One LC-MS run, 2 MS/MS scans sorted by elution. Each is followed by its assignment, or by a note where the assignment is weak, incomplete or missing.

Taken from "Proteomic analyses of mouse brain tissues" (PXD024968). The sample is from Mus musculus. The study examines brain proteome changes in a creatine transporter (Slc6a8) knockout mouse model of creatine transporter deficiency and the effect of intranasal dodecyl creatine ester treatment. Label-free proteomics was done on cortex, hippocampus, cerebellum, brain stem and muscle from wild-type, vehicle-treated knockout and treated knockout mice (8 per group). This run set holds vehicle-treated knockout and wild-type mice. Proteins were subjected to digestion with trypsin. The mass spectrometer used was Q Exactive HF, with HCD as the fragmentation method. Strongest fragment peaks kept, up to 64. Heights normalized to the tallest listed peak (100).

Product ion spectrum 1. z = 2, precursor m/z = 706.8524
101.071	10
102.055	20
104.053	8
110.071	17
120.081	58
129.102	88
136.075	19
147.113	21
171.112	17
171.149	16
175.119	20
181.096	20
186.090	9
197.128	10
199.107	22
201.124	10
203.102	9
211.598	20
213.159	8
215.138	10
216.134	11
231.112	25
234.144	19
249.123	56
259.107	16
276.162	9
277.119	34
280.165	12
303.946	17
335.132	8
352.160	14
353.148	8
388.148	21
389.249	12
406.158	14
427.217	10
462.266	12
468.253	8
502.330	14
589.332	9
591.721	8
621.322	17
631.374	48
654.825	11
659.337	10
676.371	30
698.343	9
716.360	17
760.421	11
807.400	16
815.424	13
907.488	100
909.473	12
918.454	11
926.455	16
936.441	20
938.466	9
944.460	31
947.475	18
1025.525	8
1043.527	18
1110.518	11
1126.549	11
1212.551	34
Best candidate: unassigned

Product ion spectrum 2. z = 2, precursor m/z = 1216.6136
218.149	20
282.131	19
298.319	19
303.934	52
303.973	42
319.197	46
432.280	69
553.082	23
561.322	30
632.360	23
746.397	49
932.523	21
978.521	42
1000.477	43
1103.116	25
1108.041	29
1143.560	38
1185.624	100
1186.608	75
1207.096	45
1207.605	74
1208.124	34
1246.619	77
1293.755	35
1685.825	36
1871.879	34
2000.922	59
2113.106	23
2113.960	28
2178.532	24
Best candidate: not identified